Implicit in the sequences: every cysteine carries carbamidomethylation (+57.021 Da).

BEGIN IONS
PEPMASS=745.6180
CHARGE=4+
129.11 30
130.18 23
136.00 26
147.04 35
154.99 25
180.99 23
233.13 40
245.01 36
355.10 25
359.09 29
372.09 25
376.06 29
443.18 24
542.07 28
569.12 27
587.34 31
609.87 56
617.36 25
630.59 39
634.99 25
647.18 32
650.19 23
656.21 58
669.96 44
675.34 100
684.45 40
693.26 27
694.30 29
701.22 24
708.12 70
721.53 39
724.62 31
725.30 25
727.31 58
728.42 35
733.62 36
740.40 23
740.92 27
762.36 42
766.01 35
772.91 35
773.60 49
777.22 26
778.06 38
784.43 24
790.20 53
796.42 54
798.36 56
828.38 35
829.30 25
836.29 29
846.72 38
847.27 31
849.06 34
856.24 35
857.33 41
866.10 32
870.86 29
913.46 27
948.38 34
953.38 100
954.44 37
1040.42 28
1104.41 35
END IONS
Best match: FSHTNLSQKPM(ox)PFSTGIHPYFAVNDK [fairly confident, 90%]
Calculated mass: 2978.4385 Da
Mass error: +1.5 ppm
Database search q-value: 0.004
Organism: Trichodesmium erythraeum
Measured neutral mass: 2978.443 Da
Order not shown by the fragments: F1-H3, T4-N5, L6-M11, S14-H18, F21-V23, N24-D25
Matched peaks:
- y1+, 147.04
- y3+, 376.06
- y6+, 693.26
- y7+, 856.24
- y8+, 953.38
- y13++, 724.62
- y14++, 798.36
- y15++, 846.72
- b3+, 372.09
- b5+, 587.34
- y1-H2O+, 129.11
- y3-NH3+, 359.09
- b5-H2O+, 569.12
- immonium Y, 136.00
- y8+ 13C, 954.44

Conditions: The biological source of the sample is Trichodesmium erythraeum IMS101. Sample conditions: strain: IMS101. Proteins were cut into peptides with trypsin. Which instrument? Orbitrap Fusion. Fragment m/z values are accurate only to about 0.5.